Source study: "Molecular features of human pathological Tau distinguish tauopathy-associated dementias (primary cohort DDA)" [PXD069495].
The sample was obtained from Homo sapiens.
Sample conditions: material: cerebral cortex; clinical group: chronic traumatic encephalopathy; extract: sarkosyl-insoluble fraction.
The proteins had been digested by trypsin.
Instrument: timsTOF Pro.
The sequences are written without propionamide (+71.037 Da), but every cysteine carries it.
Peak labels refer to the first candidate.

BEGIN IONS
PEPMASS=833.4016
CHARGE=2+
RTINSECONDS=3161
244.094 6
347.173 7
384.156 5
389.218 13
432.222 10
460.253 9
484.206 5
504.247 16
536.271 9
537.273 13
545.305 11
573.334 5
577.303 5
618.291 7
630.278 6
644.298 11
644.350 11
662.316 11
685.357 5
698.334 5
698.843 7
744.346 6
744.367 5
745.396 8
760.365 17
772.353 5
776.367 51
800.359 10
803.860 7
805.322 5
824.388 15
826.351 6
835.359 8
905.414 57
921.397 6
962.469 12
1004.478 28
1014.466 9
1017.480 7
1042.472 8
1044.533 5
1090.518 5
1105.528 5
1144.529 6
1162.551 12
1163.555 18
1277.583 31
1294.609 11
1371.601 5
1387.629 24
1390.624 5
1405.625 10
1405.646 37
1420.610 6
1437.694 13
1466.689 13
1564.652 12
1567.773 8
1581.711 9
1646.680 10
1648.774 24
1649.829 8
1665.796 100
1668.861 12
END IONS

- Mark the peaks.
    432.22 y3 +EQR
  545.31 y4 +L
  776.37 y6 +GC
  905.41 y7 +E
  1004.48 y8 +V
  1105.53 y9 +T
  1162.55 y10 +G
  1277.58 y11 +D
  1405.65 y12 +Q
  389.22 b3 +FLQ
  504.25 b4 +D
  662.32 b6 +GT
  1144.53 y10-H2O
  630.28 y11-H2O^2
  1387.63 y12-H2O
  644.30 b6-H2O
  744.35 b7-NH3
  824.39 parent-H2O^2
  1665.80 parent
  244.09 int. QD

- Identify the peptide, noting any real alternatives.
  FLQDGTVEGCLEQR
Probability correct: 99%

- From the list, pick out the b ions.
  b3, b4 and b6.